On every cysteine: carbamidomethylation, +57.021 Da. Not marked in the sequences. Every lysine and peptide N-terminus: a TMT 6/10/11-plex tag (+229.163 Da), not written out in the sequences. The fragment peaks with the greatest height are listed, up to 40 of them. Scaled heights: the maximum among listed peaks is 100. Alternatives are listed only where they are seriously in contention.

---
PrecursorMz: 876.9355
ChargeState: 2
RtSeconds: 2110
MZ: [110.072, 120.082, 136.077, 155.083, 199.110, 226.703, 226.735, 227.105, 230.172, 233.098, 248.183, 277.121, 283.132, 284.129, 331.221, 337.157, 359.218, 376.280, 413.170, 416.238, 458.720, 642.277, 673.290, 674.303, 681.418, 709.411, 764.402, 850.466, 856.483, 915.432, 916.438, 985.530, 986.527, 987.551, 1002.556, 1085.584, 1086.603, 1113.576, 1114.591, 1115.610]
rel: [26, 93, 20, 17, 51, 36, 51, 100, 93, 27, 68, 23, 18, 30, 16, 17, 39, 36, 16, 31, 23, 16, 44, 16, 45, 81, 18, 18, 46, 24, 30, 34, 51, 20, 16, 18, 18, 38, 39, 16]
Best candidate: EGPPVFEQPEMTY (0.99)
Chemical formula: C77[13C]4H118N15[15N]O25S | Explained intensity: 45% | Observed mass: 1751.856 Da
Fragment annotation: [(120.08, "immonium F"), (230.17, "intact tag"), (709.41, "b5"), (856.48, "b6"), (681.42, "a5"), (359.22, "b1"), (1114.59, "b8 isotope"), (1113.58, "b8"), (985.53, "b7"), (416.24, "b2"), (136.08, "immonium Y"), (1086.60, "a8 isotope"), (1085.58, "a8"), (283.13, "y2"), (1115.61, "b8 2nd isotope"), (331.22, "a1")]

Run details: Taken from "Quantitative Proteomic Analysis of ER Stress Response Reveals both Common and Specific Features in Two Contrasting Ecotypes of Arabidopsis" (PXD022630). Sample organism: Arabidopsis thaliana. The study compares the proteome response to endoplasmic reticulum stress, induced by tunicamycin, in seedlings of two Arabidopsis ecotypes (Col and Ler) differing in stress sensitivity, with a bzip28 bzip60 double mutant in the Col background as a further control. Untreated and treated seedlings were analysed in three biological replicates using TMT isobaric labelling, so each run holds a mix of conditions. Conditions of this sample: material: whole seedlings. Digestion enzyme: trypsin. The instrument in this experiment was Q Exactive; ions were fragmented by HCD.